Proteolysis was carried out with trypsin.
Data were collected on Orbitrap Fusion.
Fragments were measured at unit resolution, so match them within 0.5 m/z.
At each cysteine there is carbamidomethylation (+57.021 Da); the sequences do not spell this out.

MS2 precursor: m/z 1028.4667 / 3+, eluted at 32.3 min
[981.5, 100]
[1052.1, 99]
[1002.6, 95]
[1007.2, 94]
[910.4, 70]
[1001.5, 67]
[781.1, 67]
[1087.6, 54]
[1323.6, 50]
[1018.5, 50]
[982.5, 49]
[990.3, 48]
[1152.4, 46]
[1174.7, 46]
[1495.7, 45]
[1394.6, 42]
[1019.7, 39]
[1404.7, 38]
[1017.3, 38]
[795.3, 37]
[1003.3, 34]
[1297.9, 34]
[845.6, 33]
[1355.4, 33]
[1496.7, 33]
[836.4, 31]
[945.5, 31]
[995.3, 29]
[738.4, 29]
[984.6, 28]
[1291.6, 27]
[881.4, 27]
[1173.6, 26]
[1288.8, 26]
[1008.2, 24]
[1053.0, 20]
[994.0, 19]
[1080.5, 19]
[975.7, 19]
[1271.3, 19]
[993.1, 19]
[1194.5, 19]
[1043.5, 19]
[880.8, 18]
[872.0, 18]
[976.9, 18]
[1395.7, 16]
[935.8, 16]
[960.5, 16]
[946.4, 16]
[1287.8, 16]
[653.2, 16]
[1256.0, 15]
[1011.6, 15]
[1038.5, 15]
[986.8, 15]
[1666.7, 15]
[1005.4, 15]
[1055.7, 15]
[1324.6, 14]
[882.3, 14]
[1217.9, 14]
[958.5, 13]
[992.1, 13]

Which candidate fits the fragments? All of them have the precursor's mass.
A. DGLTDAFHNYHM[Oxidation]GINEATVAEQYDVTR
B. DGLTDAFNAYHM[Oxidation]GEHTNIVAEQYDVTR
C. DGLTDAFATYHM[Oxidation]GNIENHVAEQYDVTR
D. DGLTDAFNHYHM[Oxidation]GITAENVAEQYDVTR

Option D, DGLTDAFNHYHM[Oxidation]GITAENVAEQYDVTR.

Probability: 0.98
Peak assignments: 653.2 (y5), 738.4 (b13^2), 795.3 (b14^2), 845.6 (b15^2), 872.0 (b16-18^2), 880.8 (b16^2), 910.4 (y7), 945.5 (b17^2), 975.7 (y17^2), 981.5 (y8), 982.5 (y8 M+1), 990.3 (y26^3), 1002.6 (b18^2), 1052.1 (b19^2), 1080.5 (y9), 1087.6 (b20^2), 1152.4 (b21^2), 1173.6 (y20-18^2), 1194.5 (y10), 1256.0 (y21^2), 1291.6 (y22^2), 1297.9 (b23^2), 1323.6 (y11), 1324.6 (y11 M+1), 1355.4 (b24^2), 1394.6 (y12), 1395.7 (y12 M+1), 1404.7 (b25^2), 1495.7 (y13), 1496.7 (y13 M+1)